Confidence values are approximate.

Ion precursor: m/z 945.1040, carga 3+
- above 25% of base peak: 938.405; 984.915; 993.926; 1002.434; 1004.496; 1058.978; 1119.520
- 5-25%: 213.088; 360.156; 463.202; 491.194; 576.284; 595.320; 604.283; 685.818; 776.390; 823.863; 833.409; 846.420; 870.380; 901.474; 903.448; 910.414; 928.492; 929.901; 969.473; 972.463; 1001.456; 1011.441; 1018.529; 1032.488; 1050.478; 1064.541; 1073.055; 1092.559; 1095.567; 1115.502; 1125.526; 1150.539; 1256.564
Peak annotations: 595.320 y5+ | 846.420 y8+ +GGH | 1004.496 y10+ +GT | 1119.520 y11+ +N(+0.98) | 1256.564 y12+ +H | 685.818 y13++ +N | 823.863 y15++ +FE | 938.405 y18++ +GGD | 1002.434 y19++ +Q | 1058.978 y20++ +I | 929.901 y18-NH3++ | 993.926 y19-NH3++ | 1050.478 y20-NH3++ | 1115.502 y21-H2O++ | 213.088 int. PD | 360.156 int. PDF | 491.194 int. PDFM | 604.283 int. PDFMI
Possible identities:
  IIPDFMIQGGDFENHN(+0.98)GTGGHSIYGR | 0.90
Chemical formula: C124H181N35O40S
Precursor error: -0.8 ppm
Backbone bonds with an ion: 10 of 25
Measured neutral mass: 2832.290 Da

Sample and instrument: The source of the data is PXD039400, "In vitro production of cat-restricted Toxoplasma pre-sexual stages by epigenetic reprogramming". The study covers Homo sapiens and Toxoplasma gondii RH. Conditions of this sample: strain: RH AP2XII-1 mAID / AP2XI-2 mAID; material: infected human foreskin fibroblast cells; genotype: AP2XII-1 and AP2XI-2 conditional double knockdown (auxin-inducible degron); treatment: indole-3-acetic acid (AP2 depletion); time: 48 h; medium: DMEM with 10% fetal bovine serum. Proteins were digested with trypsin. Acquisition was done on Q Exactive HF.